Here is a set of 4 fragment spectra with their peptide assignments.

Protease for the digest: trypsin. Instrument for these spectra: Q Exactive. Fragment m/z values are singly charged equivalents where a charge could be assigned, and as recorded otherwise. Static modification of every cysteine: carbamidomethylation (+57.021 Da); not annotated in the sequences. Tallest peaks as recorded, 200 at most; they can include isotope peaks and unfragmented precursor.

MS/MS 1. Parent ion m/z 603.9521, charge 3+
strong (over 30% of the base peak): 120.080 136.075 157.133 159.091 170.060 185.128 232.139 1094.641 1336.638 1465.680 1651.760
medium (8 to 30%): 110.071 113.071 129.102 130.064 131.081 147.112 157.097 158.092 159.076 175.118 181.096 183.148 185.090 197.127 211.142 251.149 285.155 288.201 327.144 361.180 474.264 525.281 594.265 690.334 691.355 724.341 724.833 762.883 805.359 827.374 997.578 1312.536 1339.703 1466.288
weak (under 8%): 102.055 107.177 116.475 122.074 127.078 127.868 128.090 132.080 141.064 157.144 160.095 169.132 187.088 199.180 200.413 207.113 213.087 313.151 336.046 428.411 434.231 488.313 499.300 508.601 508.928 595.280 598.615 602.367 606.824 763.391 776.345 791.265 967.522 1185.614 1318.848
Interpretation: GTWEFRVEDSELEGR, probability 99%
PTMs: none
Matched intensity: 46%
Bond coverage: 9 of 14
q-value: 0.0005
Residues the ladder does not order: G1-T2, F5-E8, S10-E11
Fragment annotation: 1336.638 is y11, 1465.680 is y12, 159.091 is Imm-W, 1651.760 is y13, 120.080 is Imm-F, 232.139 is y2, 690.334 is y6, 724.341 is y12-H2O 2+, 175.118 is y1, 159.076 is b2, 131.081 is a2, 474.264 is y4, 158.092 is y1-NH3, 805.359 is y7, 361.180 is y3, 327.144 is b3-H2O, 724.833 is y12-NH3 2+, 181.096 is y3 2+, 102.055 is Imm-E, 160.095 is Imm-W M+1, 141.064 is b2-H2O

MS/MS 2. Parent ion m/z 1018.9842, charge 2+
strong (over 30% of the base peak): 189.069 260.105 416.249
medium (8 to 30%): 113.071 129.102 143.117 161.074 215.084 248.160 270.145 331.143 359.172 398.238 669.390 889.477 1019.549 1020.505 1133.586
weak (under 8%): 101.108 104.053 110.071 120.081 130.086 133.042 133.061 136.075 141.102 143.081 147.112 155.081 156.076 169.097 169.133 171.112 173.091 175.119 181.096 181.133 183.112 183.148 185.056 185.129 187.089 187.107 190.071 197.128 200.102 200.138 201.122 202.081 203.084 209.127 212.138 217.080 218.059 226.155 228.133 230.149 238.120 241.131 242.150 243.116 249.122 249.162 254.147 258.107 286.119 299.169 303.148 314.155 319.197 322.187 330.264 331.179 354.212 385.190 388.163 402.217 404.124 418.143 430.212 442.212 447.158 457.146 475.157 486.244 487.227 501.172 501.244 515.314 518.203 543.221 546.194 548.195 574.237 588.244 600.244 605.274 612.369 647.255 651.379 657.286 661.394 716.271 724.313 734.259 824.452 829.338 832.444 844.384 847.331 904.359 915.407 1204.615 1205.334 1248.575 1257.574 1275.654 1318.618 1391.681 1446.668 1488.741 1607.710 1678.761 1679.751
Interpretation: GMAVAGCDAAIMGYGPVPATK, probability 99%
PTMs: only the fixed ones
Matched intensity: 68%
Bond coverage: 17 of 20
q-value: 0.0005
Residues the ladder does not order: G1-M2, I11-M12
Fragment annotation: 416.249 is y4, 260.105 is b3, 189.069 is b2, 889.477 is y9, 669.390 is y7, 248.160 is y2, 161.074 is a2, 1133.586 is y11, 359.172 is b4, 143.117 is internal-AV-CO, 398.238 is y4-H2O, 129.102 is y1-H2O, 270.145 is internal-PAT, 147.112 is y1, 331.179 is a4, 404.124 is internal-AGCD, 169.097 is internal-PA, 832.444 is y8, 171.112 is internal-AV, 612.369 is y6, 430.212 is b5, 130.086 is y1-NH3, 104.053 is Imm-M, 230.149 is y2-H2O, 319.197 is y3, 388.163 is internal-VAGC, 228.133 is internal-VAG, 136.075 is Imm-Y, 141.102 is internal-PA-CO, 402.217 is a5, 299.169 is internal-AVAG, 1275.654 is y13, 169.133 is internal-PV-CO, 254.147 is internal-GPV, 242.150 is internal-AVA, 258.107 is internal-DAA, 190.071 is b2 M+1, 133.042 is Imm-C(cam), 155.081 is internal-GP, 487.227 is b6, 904.359 is b10, 249.162 is y2 M+1, 197.128 is internal-PV, 203.084 is internal-MA, 1679.751 is y17 M+1, 647.255 is b7, 218.059 is internal-GC, 1678.761 is y17, 185.129 is internal-AI, 143.081 is internal-AA, 515.314 is y5, 651.379 is y7-H2O, 173.091 is internal-AT, 101.108 is Imm-K

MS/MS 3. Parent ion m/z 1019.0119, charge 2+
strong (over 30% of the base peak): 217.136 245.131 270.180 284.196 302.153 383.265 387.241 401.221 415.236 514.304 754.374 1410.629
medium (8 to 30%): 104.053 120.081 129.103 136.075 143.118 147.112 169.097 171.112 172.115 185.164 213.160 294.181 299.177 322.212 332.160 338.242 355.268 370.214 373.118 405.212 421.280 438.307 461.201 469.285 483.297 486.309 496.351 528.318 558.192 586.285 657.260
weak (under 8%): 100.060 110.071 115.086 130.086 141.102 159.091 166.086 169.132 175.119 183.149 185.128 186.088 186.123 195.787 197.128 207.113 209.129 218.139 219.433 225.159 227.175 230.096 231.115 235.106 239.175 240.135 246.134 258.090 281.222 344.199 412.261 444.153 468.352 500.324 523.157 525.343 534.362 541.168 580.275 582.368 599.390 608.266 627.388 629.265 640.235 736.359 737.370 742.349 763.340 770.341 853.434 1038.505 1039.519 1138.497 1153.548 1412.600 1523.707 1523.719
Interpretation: MLGIVLPCDANVPAYEFK, probability 99%
PTMs: only the fixed ones
Matched intensity: 75%
Bond coverage: 10 of 17
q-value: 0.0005
Residues the ladder does not order: M1-L2, P7-C8, D9-V12, P13-A14, Y15-E16
Fragment annotation: 754.374 is y6, 302.153 is b3, 1410.629 is y12, 387.241 is a4, 245.131 is b2, 270.180 is internal-GIV, 514.304 is b5, 415.236 is b4, 217.136 is a2, 383.265 is internal-LGIV, 284.196 is internal-LGI, 486.309 is a5, 657.260 is internal-PCDANV, 171.112 is internal-LG, 143.118 is internal-LG-CO, 461.201 is internal-PAYE, 294.181 is y2, 373.118 is internal-PCD, 169.097 is internal-PA, 213.160 is internal-IV, 586.285 is y4, 136.075 is Imm-Y, 558.192 is internal-PCDAN, 104.053 is Imm-M, 147.112 is y1, 405.212 is y3-H2O, 185.164 is internal-IV-CO, 120.081 is Imm-F, 332.160 is internal-PAY, 129.103 is y1-H2O, 258.090 is internal-PC, 246.134 is b2 M+1, 130.086 is y1-NH3, 444.153 is internal-PCDA, 599.390 is a6, 230.096 is internal-PC-CO, 608.266 is internal-PAYEF, 141.102 is internal-PA-CO, 1153.548 is y10, 218.139 is a2 M+1, 169.132 is internal-VP-CO, 627.388 is b6, 235.106 is internal-AY, 207.113 is internal-AY-CO, 1523.719 is y13, 736.359 is y6-H2O, 197.128 is internal-VP, 186.088 is internal-AN

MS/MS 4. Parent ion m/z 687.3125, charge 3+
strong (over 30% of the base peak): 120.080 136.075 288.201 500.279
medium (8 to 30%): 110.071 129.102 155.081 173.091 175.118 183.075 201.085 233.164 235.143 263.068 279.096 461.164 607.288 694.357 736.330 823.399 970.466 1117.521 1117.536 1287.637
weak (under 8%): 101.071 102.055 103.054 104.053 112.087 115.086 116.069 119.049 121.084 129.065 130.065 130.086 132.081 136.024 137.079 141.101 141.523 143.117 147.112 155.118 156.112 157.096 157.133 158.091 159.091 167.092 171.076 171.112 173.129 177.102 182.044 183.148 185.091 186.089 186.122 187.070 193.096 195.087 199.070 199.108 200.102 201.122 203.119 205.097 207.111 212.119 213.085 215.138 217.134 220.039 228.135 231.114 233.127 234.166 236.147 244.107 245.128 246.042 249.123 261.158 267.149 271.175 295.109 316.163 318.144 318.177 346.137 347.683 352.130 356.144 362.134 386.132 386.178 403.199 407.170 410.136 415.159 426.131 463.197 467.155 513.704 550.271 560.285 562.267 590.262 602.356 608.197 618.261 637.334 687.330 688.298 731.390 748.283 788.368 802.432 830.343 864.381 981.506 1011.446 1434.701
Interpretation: EAYDM[Oxidation]FGIFFEGHPDLR, probability 99%
PTMs: oxidation on M5
Matched intensity: 71%
Bond coverage: 11 of 16
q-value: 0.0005
Residues the ladder does not order: E1-A2, Y3-M5, G7-I8, P14-D15
Fragment annotation: 136.075 is Imm-Y, 288.201 is y2, 120.080 is Imm-F, 500.279 is y4, 970.466 is y8, 694.357 is y6, 173.091 is a2, 1117.536 is y9, 110.071 is Imm-H, 175.118 is y1, 461.164 is b4-H2O, 279.096 is internal-YD, 201.085 is b2, 823.399 is y7, 233.164 is internal-IF-CO, 1287.637 is y11, 263.068 is internal-DM[Oxidation], 183.075 is b2-H2O, 102.055 is a1, 143.117 is internal-GI-CO, 137.079 is Imm-Y M+1, 426.131 is internal-YDM[Oxidation], 121.084 is Imm-F M+1, 318.177 is internal-FGI, 346.137 is b3-H2O, 637.334 is y5, 261.158 is internal-IF, 104.053 is Imm-M, 295.109 is internal-M[Oxidation]F, 171.112 is internal-GI, 1434.701 is y12, 271.175 is y2-NH3, 195.087 is internal-GH, 608.197 is b5-H2O, 185.091 is internal-PD-CO, 167.092 is internal-GH-CO, 205.097 is internal-FG, 347.683 is y6 2+, 352.130 is internal-M[Oxidation]FG, 234.166 is internal-IF-CO M+1, 158.091 is y1-NH3, 403.199 is y7-H2O 2+, 112.087 is Imm-R-NH3, 187.070 is internal-EG, 467.155 is internal-DM[Oxidation]FG, 410.136 is internal-DM[Oxidation]F, 213.085 is internal-PD, 550.271 is y9-H2O 2+, 177.102 is internal-FG-CO